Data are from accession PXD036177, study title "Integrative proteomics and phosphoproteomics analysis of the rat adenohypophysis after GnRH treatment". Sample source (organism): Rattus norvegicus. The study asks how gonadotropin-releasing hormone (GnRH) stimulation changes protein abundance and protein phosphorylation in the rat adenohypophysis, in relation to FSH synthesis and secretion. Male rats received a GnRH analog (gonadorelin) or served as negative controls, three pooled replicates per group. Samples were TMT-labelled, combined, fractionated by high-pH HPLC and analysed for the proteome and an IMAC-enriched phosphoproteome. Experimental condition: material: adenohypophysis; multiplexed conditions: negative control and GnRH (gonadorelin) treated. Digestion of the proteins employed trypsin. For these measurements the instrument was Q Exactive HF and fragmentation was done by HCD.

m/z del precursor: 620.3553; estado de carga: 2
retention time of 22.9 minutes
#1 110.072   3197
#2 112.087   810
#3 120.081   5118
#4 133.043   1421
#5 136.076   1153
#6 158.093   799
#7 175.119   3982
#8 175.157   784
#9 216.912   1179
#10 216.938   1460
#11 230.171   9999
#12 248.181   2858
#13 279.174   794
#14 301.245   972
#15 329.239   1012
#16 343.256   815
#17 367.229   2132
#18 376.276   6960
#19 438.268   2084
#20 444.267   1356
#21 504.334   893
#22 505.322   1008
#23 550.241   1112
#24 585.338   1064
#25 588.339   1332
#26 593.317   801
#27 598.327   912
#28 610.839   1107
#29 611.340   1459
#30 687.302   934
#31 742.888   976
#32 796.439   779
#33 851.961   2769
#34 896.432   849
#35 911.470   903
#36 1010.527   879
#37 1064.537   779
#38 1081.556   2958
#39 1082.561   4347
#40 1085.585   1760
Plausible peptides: {"(tmt)-VDEYGAK(tmt)": "98%"}
Modifications: a TMT 6/10/11-plex tag on the N-terminus and a TMT 6/10/11-plex tag on K7 | Elemental formula: C50[13C]8H92N10[15N]2O17 | Intensity explained: 31% | Backbone bonds with an ion: 4 of 6 | Taxon: Rattus norvegicus
Peak annotations: 136.076 (imm(Y)) | 230.171 (whole tag) | 301.245 (a1) | 329.239 (b1) | 376.276 (y1) | 444.267 (b2) | 504.334 (y3) | 796.439 (y5) | 911.470 (y6)